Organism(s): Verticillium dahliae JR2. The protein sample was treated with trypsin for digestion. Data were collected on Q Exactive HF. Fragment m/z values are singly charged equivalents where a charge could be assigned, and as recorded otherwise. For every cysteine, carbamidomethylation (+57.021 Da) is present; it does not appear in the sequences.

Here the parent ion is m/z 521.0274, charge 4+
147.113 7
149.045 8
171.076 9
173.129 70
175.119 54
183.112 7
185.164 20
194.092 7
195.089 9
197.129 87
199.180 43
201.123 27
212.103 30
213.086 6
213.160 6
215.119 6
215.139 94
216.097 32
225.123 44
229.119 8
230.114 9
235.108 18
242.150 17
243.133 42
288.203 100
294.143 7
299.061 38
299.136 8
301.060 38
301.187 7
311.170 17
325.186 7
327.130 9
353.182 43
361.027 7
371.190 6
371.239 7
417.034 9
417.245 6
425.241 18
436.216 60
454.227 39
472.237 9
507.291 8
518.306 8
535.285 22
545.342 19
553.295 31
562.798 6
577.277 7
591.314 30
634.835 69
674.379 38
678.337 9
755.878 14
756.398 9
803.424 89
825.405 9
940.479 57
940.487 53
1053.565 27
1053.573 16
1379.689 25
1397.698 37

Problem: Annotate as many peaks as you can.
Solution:
mz,ion
175.12,y1 +R
288.20,y2 +L
417.25,y3 +E
545.34,y4 +K
674.38,y5 +E
803.42,y6 +E
940.49,y7 +H
1053.57,y8 +L
562.80,y9^2 +A
591.31,y10^2 +G
634.84,y11^2 +S
1397.70,y12 +E
243.13,b2 +EL
371.19,b3 +Q
472.24,b4 +T
1379.69,y12-18
225.12,b2-18
353.18,b3-18
454.23,b4-18
553.30,b5-18
940.48,b9-17
215.14,a2
173.13,int(TV-28)
183.11,int(TV-18)
185.16,int(VL-28)
201.12,int(TV)
212.10,int(QT-18)
213.16,int(VL)
216.10,int(SGA)
230.11,int(QT)
242.15,int(LQ)

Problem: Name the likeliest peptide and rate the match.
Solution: ELQTVLESGALHEEKELR 99%

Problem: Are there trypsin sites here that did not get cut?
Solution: missed=1; after K15.